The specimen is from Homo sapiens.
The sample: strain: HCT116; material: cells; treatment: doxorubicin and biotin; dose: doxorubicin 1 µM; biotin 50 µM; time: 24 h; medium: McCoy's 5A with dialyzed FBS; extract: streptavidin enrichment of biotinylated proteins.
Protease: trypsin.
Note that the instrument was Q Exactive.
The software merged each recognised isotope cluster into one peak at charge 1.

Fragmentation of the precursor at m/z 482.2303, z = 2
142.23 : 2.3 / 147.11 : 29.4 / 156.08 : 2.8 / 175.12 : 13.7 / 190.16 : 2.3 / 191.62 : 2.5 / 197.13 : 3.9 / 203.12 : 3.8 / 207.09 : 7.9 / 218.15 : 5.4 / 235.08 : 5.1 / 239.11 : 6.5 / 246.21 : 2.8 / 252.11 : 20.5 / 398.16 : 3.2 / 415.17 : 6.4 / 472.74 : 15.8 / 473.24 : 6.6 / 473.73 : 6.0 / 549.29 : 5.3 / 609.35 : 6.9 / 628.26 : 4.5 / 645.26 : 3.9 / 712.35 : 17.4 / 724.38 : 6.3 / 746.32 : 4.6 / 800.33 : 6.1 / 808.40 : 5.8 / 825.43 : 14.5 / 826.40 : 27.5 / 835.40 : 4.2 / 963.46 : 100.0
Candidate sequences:
1. HNYETTAK, probability 0.99
Mods: none
Share of listed intensity explained: 65%
Protein: Sarcolemmal membrane-associated protein (SLMAP, Q14BN4)
Protein positions: 248-255
Labelled peaks: [(147.11, "y1"), (218.15, "y2"), (549.29, "y5"), (712.35, "y6"), (826.40, "y7"), (252.11, "b2"), (415.17, "b3"), (645.26, "b5"), (746.32, "b6"), (235.08, "b2-NH3"), (800.33, "b7-NH3"), (963.46, "precursor")]